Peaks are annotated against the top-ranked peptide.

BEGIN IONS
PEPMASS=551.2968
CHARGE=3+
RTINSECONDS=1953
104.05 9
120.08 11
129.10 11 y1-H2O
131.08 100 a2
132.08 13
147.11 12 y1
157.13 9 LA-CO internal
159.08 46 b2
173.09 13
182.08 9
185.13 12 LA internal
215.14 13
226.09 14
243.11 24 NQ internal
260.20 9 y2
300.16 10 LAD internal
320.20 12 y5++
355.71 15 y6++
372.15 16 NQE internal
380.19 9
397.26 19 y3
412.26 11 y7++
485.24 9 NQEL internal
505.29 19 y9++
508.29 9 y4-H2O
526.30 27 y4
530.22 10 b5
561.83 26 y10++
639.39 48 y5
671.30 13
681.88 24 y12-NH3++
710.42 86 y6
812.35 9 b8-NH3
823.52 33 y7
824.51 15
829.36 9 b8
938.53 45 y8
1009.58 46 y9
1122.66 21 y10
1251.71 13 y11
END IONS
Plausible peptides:
1. SANQELADLALEHLK	0.99
Modified residues: none
Chemical formula: C71H118N20O25
Explained intensity: 86%
Bond coverage: 12 of 14
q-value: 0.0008
Stretches of unproven order: S1-A2, N3-Q4

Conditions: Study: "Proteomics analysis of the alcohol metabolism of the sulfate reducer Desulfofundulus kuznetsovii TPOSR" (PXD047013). Organism of origin: Desulfofundulus sp. TPOSR. Digestion was done with trypsin. The instrument was Orbitrap Exploris 480, and the fragmentation method was HCD.